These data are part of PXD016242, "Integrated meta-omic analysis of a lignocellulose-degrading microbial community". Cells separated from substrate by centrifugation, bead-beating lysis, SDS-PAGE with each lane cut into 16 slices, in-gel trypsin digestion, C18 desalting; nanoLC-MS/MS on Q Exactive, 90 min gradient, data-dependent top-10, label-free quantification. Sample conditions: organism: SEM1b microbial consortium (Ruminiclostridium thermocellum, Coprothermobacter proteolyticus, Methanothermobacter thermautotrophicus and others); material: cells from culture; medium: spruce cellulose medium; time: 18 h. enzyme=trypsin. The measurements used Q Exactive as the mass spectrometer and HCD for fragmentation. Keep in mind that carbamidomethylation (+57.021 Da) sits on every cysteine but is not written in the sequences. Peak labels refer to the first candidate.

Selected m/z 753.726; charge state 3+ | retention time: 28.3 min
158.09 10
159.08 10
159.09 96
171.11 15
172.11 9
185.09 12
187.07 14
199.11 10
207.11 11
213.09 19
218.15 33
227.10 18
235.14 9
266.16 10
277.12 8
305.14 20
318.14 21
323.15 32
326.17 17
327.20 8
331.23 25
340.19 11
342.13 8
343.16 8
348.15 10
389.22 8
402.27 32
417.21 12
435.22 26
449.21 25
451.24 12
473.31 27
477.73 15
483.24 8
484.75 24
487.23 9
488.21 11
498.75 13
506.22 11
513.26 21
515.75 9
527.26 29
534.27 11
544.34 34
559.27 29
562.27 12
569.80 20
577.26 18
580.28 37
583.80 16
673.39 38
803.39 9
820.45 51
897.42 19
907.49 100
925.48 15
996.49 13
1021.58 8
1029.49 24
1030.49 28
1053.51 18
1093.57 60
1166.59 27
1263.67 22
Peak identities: 158.09 = a2, 159.09 = imm(W), 171.11 = internal GL, 199.11 = internal EP-CO, 218.15 = y2, 227.10 = internal EP, 266.16 = internal HK, 277.12 = internal FE, 305.14 = b3-H2O, 318.14 = internal PGY, 323.15 = b3, 327.20 = internal AAAL, 331.23 = y3, 343.16 = internal EAAA, 348.15 = internal FEA, 402.27 = y4, 417.21 = internal PGYV, 449.21 = b8 2+, 451.24 = b4, 473.31 = y5, 498.75 = b9 2+, 527.26 = b10 2+, 534.27 = internal LWSF, 544.34 = y6, 562.27 = b5-H2O, 580.28 = b5, 583.80 = b11 2+, 673.39 = y7, 820.45 = y8, 897.42 = b8, 907.49 = y9, 996.49 = b9, 1053.51 = b10, 1093.57 = y10, 1166.59 = b11, 1263.67 = y12
Candidate sequences:
  NAHKEPGYVGLWSFEAAALAK	confident
Modified residues: none | Elemental formula: C105H155N27O29 | Backbone bonds with an ion: 15 of 20 | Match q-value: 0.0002 | Measured neutral mass: 2258.156 Da